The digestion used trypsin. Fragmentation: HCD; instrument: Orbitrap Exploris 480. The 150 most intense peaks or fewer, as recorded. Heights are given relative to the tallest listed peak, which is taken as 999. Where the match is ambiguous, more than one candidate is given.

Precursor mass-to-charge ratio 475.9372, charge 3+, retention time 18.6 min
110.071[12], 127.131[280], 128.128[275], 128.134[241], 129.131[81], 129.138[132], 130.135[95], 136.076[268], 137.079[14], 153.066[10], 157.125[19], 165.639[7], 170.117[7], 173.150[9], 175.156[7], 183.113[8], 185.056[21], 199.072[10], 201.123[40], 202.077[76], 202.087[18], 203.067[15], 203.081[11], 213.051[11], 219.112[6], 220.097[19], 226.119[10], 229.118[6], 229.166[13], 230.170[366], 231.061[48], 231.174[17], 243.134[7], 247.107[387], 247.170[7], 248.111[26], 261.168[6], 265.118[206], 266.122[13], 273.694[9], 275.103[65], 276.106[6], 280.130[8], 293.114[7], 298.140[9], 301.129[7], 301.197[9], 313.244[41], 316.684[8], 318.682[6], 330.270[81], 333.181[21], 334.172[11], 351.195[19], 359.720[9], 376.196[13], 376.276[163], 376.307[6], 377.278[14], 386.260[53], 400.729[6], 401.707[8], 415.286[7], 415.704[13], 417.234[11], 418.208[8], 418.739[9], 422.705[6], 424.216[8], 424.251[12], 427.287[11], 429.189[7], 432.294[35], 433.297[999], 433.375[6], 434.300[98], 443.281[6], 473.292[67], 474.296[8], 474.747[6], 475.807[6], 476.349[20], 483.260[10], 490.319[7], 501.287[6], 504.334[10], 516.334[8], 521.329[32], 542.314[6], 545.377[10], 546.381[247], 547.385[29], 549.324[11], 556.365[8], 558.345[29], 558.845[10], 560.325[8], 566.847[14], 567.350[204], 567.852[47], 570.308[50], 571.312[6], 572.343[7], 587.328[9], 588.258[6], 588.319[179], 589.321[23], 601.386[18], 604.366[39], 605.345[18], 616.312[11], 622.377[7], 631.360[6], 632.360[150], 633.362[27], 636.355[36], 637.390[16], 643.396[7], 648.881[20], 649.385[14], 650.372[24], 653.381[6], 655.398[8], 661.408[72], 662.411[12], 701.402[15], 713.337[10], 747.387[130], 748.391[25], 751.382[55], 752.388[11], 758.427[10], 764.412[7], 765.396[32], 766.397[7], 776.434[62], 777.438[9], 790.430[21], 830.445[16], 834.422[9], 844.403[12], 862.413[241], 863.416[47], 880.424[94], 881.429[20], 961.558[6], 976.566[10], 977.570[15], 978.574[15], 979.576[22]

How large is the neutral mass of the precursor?
The m/z less the proton mass (1.00728), all multiplied by 3, is 1424.790 Da.

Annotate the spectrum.
376.276 → y1
433.297 → y2
546.381 → y3
273.694 → y3++
661.408 → y4
776.434 → y5
567.350 → y6++
648.881 → y7++
293.114 → b2
650.372 → b3
765.396 → b4
880.424 → b5
415.286 → y2-H2O
643.396 → y4-H2O
758.427 → y5-H2O
558.345 → y6-H2O++
275.103 → b2-H2O
632.360 → b3-H2O
316.684 → b3-H2O++
747.387 → b4-H2O
862.413 → b5-H2O
265.118 → a2
622.377 → a3
201.123 → int DL-CO
203.067 → int DD-CO
229.118 → int DL
231.061 → int DD
473.292 → int K[TMT6plex]D
521.329 → int YK[TMT6plex]
588.319 → int K[TMT6plex]DD
636.355 → int YK[TMT6plex]D
701.402 → int K[TMT6plex]DDL
751.382 → int YK[TMT6plex]DD
136.076 → imm Y
230.170 → tag ion
127.131 → reporter
128.128 → reporter
128.134 → reporter
129.131 → reporter
129.138 → reporter
130.135 → reporter
137.079 → imm Y isotope
231.174 → tag ion isotope
266.122 → a2 isotope
276.106 → b2-H2O isotope
377.278 → y1 isotope
434.300 → y2 isotope
474.296 → int K[TMT6plex]D isotope
547.385 → y3 isotope
558.845 → y6-H2O++ isotope
567.852 → y6++ isotope
589.321 → int K[TMT6plex]DD isotope
633.362 → b3-H2O isotope
649.385 → y7++ isotope
662.411 → y4 isotope
748.391 → b4-H2O isotope
752.388 → int YK[TMT6plex]DD isotope
766.397 → b4 isotope
777.438 → y5 isotope
863.416 → b5-H2O isotope
881.429 → b5 isotope

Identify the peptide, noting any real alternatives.
EYK[TMT6plex]DDLGK[TMT6plex] (high)